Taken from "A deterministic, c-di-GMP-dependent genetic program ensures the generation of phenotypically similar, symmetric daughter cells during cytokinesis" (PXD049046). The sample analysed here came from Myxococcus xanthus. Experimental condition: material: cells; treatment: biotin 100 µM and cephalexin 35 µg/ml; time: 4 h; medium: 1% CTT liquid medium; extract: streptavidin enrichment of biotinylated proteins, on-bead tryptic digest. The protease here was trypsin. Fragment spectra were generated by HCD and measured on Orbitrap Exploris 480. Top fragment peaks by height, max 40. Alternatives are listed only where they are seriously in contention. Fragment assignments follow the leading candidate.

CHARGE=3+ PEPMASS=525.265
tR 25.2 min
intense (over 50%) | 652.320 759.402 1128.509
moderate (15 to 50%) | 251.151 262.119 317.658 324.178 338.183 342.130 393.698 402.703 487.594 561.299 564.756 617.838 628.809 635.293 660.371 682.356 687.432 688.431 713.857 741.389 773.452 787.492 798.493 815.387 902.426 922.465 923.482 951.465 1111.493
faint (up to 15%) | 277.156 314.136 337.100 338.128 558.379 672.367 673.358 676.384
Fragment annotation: y2+ +YR 338.183, y4+ +QW 652.320, y5+ +Y 815.387, y6+ +S 902.426, y8+ +PE 1128.509, y8++ 564.756, y9++ +K 628.809, y11++ +GL 713.857, b6+ 672.367, b7+ +S 759.402, b8+ +Y 922.465, y4-NH3+ 635.293, y8-NH3+ 1111.493, b7-H2O+ 741.389, internal-PES 314.136
Candidates:
1. FGLKPESYQWYR (confidence 99%)
Chemical formula: C76H104N18O19; Bond coverage: 7 of 11; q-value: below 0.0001; Protein match: Asparagine--tRNA ligase (asnS, Q1DA04); Residues: 410-421; Observed mass: 1572.773 Da